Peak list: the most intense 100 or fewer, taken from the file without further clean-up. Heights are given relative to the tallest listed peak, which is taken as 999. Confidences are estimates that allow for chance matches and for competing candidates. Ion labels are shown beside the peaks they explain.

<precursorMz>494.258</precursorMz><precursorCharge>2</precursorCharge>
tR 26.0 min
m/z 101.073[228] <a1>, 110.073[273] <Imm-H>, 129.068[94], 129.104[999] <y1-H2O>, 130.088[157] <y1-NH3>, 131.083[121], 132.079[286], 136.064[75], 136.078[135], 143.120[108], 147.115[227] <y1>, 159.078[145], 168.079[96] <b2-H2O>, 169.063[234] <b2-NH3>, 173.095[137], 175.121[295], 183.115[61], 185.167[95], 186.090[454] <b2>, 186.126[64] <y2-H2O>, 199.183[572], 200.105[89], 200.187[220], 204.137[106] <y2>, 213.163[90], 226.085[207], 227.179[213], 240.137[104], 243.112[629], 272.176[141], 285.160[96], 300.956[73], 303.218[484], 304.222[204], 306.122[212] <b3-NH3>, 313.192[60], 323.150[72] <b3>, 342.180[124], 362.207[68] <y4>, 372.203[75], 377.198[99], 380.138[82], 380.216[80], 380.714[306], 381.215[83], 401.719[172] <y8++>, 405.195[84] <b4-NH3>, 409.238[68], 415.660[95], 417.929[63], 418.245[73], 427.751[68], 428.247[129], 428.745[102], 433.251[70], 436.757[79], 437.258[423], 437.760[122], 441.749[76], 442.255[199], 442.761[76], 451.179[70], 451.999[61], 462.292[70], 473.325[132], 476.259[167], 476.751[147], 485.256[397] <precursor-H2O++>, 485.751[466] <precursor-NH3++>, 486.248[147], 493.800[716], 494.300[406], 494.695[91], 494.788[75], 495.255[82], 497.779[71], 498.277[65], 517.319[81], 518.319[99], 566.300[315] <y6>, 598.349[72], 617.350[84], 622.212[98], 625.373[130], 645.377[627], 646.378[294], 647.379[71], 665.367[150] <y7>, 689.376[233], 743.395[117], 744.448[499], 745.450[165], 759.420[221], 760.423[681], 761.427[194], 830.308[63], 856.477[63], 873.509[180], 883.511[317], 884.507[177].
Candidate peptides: {"QGHVGFGTGK": "90%"}
Modified residues: none; Elemental formula: C43H66N14O13; Monoisotopic mass: 986.4934 Da; Matched intensity: 25%; Bonds covered: 6 of 9; Protein's organism: Leuconostoc gelidum; Observed mass: 986.501 Da; Stretches of unproven order: Q1-G2, G5-F6, G7-T8
Probably co-isolated: ILNQVDKR [z=2] - y1 175.121, b2 227.179, y2 303.218, y3 418.245, y4 517.319, y5 645.377, y6 759.420

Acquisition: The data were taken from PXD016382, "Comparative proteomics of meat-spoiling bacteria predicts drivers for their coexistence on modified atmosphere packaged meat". Conditions of this sample: material: bacterial cells; medium: meat simulation medium; time: exponential growth phase. The peptides come from proteins digested with trypsin. Run on Q Exactive HF-X, fragmented with HCD.